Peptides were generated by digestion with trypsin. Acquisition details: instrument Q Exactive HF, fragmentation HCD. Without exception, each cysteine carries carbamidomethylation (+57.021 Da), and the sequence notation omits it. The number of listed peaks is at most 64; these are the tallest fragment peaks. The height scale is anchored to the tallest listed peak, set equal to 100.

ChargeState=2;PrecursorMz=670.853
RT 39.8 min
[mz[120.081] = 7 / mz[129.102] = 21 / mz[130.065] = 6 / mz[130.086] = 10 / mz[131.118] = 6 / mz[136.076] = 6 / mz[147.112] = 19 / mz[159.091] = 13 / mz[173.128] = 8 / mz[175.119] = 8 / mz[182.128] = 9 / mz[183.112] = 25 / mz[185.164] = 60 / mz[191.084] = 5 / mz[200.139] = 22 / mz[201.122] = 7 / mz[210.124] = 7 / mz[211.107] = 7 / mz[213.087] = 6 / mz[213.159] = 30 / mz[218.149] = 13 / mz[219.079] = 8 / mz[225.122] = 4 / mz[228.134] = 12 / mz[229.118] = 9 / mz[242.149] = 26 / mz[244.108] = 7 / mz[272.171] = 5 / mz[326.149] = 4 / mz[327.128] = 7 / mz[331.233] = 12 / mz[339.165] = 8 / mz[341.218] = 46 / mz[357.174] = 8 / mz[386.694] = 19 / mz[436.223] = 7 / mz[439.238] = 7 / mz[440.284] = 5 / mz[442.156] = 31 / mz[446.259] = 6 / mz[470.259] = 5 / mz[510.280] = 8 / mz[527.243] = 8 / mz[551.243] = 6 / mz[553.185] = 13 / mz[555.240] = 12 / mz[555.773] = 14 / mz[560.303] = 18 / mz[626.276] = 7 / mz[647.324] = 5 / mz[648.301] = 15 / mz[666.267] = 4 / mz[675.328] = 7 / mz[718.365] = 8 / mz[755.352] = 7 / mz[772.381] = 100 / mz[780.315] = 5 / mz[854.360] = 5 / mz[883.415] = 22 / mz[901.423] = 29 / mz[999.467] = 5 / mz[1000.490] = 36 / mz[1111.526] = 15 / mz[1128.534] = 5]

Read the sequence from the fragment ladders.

Neutral precursor mass: 1339.691 Da, from m/z 670.853 at charge 2+.

Reading the y ions from the C-terminus, with water plus a proton (19.018) as the start:
y1 147.112: +128.094 = K
y2 218.149: +71.037 = A
y3 331.233: +113.084 = L/I
y4 446.259: +115.026 = D
y5 560.303: +114.044 = N
y6 675.328: +115.025 = D
y7 772.381: +97.053 = P
y8 901.423: +129.042 = E
y9 1000.490: +99.067 = V
Last y ion to MH+: 340.21 = a gap of unknown composition

The b series is read from the N-terminus and starts from a proton (1.007):
b2 213.159: +212.152 = a mass that would fit L/I + V
b3 341.218: +128.059 = Q
b4 440.284: +99.066 = V

The steps fix {212.152}QVEPDNDLAK, where a mass stands for residues that they leave open. Any L could be I.

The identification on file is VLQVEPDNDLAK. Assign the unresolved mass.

- VL: calculated 212.152, observed 212.152
Total: 1339.698 Da calculated, 1339.691 Da from the precursor.

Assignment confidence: very strong
Ion assignments:
y1-H2O 129.102
y1-NH3 130.086
y1 147.112
a2 185.164
y2-H2O 200.139
y2-NH3 201.122
internal-VE-H2O 211.107
internal-PD 213.087
b2 213.159
y2 218.149
internal-QV 228.134
internal-VE 229.118
internal-LQ 242.149
internal-PDN 327.128
y3 331.233
internal-QVE-H2O 339.165
b3 341.218
internal-QVE 357.174
y7(2+) 386.694
b4 440.284
internal-PDND 442.156
y4 446.259
internal-LQVE 470.259
internal-PDNDL 555.240
y10-H2O(2+) 555.773
y5 560.303
internal-PDNDLA 626.276
y6 675.328
y7-NH3 755.352
y7 772.381
y8-H2O 883.415
y8 901.423
y9 1000.490
y10-NH3 1111.526